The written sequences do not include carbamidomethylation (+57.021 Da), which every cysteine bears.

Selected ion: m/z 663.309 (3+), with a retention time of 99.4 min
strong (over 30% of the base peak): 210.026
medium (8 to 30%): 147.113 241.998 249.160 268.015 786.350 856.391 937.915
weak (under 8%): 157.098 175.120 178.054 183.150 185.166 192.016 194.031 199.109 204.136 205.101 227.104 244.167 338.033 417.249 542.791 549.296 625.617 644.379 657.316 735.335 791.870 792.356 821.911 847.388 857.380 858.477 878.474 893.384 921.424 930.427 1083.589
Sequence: IYELSNTLQGPMADAAAGK and a calcium ion in place of two protons (+37.947 Da), position not fixed by the fragments (40%)
Fragment assignments: 937.92 -> y18++, 147.11 -> y1, 856.39 -> y17++, 249.16 -> a2, 791.87 -> y16++, 204.14 -> y2, 847.39 -> y17-H2O++, 625.62 -> y18+++, 417.25 -> y5

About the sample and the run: Protease for the digest: trypsin. Measurements were performed with Q Exactive as the instrument.